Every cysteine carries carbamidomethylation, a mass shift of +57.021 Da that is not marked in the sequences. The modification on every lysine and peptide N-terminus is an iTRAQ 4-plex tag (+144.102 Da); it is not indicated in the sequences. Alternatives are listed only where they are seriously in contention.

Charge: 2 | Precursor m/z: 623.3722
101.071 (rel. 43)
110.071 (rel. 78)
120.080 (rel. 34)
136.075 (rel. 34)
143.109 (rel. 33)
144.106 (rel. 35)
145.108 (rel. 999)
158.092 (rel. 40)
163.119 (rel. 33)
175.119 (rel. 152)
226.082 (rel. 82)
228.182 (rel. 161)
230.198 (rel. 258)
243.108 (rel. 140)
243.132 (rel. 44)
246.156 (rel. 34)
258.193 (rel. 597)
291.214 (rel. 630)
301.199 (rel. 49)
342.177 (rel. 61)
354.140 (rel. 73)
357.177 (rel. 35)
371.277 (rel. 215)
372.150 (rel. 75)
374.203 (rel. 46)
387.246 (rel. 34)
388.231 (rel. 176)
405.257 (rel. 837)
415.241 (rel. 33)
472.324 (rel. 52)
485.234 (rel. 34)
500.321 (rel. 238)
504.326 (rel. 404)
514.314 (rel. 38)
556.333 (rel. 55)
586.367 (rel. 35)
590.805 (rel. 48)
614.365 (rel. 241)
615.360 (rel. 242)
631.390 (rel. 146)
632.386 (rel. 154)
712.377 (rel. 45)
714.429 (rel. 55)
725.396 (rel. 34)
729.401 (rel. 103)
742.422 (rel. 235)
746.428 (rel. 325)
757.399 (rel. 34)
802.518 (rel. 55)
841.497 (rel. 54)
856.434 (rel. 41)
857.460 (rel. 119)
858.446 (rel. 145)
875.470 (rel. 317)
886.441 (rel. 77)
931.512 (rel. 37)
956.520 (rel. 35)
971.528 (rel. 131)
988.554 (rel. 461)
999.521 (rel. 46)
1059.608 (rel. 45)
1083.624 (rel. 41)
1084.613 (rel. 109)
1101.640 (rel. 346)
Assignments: imm(Q) at 101.071 | intact tag at 145.108 | a1+ at 230.198 | internal NQ at 243.108 | internal IE at 243.132 | b1+ at 258.193 | y1+ at 291.214 | internal NQV at 342.177 | internal ENQ-H2O at 354.140 | internal IEN at 357.177 | b2+ at 371.277 | internal ENQ at 372.150 | y2-H2O+ at 387.246 | y2-NH3+ at 388.231 | y2+ at 405.257 | a3+ at 472.324 | internal IENQ at 485.234 | b3+ at 500.321 | y3+ at 504.326 | a4+ at 586.367 | b4+ at 614.365 | y4-NH3+ at 615.360 | y4+ at 632.386 | a5+ at 714.429 | b5-NH3+ at 725.396 | y5-NH3+ at 729.401 | b5+ at 742.422 | y5+ at 746.428 | b6+ at 841.497 | y6-H2O+ at 857.460 | y6-NH3+ at 858.446 | y6+ at 875.470 | y7-NH3+ at 971.528 | y7+ at 988.554
Ranked matches:
#1 IIENQVNK, 99%
Formula: C49[13C]6H96N14[15N]2O16
Precursor error: -2.7 ppm
Neutral mass: 1244.730 Da
Residues the ladder does not order: none

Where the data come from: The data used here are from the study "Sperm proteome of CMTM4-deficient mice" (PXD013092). Sample origin: Mus musculus. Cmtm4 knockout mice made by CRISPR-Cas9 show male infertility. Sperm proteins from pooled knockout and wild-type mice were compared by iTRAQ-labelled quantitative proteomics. Protein digestion was performed with trypsin. Data acquired on Q Exactive.